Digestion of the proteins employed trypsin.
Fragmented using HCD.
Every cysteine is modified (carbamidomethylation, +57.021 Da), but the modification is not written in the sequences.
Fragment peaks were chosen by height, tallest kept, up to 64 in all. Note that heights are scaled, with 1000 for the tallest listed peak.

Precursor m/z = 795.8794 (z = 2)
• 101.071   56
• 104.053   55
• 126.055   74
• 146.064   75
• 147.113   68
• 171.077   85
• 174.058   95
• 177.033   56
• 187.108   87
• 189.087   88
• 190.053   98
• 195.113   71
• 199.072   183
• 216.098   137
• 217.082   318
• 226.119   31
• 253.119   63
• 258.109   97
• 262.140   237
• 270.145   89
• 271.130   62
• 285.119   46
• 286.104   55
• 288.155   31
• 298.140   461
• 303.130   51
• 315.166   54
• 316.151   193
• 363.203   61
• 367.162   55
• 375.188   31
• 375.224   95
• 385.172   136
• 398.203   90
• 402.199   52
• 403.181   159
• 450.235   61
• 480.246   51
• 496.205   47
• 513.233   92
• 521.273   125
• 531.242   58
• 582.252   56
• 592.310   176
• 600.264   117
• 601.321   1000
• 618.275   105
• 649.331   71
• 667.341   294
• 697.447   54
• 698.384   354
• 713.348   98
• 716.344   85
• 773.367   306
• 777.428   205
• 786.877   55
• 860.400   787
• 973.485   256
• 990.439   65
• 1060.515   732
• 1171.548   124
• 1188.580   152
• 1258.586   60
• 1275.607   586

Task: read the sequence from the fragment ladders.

Precursor m/z = 795.8794, charge = 2+, neutral mass = 1589.744 Da.

y ladder (C-terminus first), start = water + proton (19.018):
y1 147.113: +128.095 = K
y2 262.140: +115.027 = D
y3 375.224: +113.084 = L/I
y5 601.321: +226.097 = a gap (could be E + P, in either order)
y6 716.344: +115.023 = D
y7 773.367: +57.023 = G
y8 860.400: +87.033 = S
y9 973.485: +113.085 = L/I
y10 1060.515: +87.030 = S
y11 1188.580: +128.065 = Q
y12 1275.607: +87.027 = S
Step from the final y ion to the whole peptide (MH+): 315.14 = an unresolved gap

b ladder from the N-terminus, baseline proton = 1.007:
b2 217.082: +216.075 = a gap (could be D + T, or E + S, in either order)
b3 316.151: +99.069 = V
b4 403.181: +87.030 = S
b5 531.242: +128.061 = Q
b6 618.275: +87.033 = S
b ion 990.439: +372.164 = tentatively W + W

These singly charged ions give only part of the sequence: [gap 216.075]VSQSLSGD[gap 226.097]LDK. L = Leu or Ile.

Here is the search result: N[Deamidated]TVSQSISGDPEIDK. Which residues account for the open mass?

Gap 216.075 -> N[Deamidated]T (216.075)
Gap 226.097 -> PE (226.095)
Calculated mass 1589.742 Da; observed 1589.744 Da.

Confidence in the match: 99%
Peaks accounted for: y5 601.321, y8 860.400, y10 1060.515, y12 1275.607, b3-H2O 298.140, b2 217.082, y7 773.367, y9 973.485, y2 262.140, b3 316.151, b2-H2O 199.072, b4 403.181, y11 1188.580, SQ internal 216.098, b4-H2O 385.172, y11-NH3 1171.548, b6-H2O 600.264, b6 618.275, b7-H2O 713.348, y3 375.224, b5-H2O 513.233, a2 189.087, VS internal 187.108, y6 716.344, y1 147.113, b10 990.439, y12-NH3 1258.586, b5 531.242, imm(Q) 101.071, parent-H2O^2+ 786.877, VSQ internal 315.166, VSQS internal 402.199, SQS internal 303.130, SQS-H2O internal 285.119, a4 375.188, a3 288.155